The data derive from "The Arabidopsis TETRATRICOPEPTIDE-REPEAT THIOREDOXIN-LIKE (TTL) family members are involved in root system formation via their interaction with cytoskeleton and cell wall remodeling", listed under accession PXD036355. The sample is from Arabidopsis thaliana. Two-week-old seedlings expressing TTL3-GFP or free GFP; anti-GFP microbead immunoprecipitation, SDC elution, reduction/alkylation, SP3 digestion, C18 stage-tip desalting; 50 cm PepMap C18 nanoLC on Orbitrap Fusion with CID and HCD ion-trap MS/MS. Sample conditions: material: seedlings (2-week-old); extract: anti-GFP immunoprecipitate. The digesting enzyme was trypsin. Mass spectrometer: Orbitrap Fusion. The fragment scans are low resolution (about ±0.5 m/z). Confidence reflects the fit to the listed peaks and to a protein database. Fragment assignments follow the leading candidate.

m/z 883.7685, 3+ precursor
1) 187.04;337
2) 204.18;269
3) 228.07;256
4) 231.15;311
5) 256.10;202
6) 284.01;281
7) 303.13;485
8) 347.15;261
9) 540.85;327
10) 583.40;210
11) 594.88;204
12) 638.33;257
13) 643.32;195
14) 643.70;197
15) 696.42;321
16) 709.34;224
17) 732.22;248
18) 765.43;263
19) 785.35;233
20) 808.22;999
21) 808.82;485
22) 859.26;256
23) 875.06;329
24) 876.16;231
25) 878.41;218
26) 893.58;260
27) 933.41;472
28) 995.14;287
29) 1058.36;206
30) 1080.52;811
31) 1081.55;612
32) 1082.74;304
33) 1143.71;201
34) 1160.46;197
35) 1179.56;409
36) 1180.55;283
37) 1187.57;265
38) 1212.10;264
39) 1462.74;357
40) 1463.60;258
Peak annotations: 204.18 is y2 | 303.13 is y3 | 638.33 is y6 | 709.34 is y7 | 933.41 is y9 | 1080.52 is y10 | 540.85 is y10 2+ | 1179.56 is y11 | 1462.74 is y13 | 732.22 is y13 2+ | 808.22 is y20 3+ | 228.07 is b2 | 583.40 is b4 | 696.42 is b5 | 1187.57 is b9 | 643.32 is b10 2+ | 785.35 is b12 2+ | 859.26 is b13 2+ | 347.15 is b3-H2O | 893.58 is b14-H2O 2+ | 1081.55 is y10 M+1 | 1180.55 is y11 M+1 | 1463.60 is y13 M+1
Plausible peptides:
- VKHW[+31.9898]ITFNEPWVFSHAGYDVGK (85%)
PTMs: dioxidation on W4 | Calculated monoisotopic mass: 2648.2812 Da | Order not shown by the fragments: V1-K2, H3-W4, T6-E9, S14-H15, G17-D19, G21-K22